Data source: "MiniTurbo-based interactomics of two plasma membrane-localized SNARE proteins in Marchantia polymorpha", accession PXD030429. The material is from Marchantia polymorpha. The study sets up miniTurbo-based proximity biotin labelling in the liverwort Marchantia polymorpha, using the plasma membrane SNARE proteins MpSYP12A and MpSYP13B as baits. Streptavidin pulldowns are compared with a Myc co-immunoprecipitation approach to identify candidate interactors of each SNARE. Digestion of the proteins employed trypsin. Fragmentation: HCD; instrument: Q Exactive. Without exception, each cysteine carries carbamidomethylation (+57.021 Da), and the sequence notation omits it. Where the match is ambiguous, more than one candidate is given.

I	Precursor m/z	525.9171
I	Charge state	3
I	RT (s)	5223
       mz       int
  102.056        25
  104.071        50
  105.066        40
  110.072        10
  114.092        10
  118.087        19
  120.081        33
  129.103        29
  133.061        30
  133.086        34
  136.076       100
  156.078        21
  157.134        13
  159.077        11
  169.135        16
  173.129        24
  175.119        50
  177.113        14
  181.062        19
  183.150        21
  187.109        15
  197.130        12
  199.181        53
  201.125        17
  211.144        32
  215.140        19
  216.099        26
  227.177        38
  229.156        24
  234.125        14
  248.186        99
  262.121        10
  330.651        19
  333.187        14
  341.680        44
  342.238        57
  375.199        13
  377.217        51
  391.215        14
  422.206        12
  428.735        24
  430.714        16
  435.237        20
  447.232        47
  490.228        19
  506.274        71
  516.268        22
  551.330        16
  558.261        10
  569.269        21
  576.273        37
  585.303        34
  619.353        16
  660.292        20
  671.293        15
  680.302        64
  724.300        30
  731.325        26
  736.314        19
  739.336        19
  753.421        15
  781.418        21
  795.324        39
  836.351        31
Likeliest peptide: IGREEPVASM[Oxidation]DNGGK
ID confidence: probable, 90%
Mods: oxidation on M10
Chemical formula: C63H106N20O25S
Precursor error: -4.1 ppm
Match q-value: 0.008
Neutral mass: 1574.729 Da
Residues the ladder does not order: I1-E5, S9-M10, N12-K15
Ions assigned: y4 = 375.199, y5 = 490.228, y7 = 724.300, y8 = 795.324, b5 = 585.303, b6++ = 341.680, b7 = 781.418, b7++ = 391.215, y1-H2O = 129.103, y2-NH3 = 187.109, y7-CH4SO = 660.292, a7 = 753.421, Imm-E = 102.056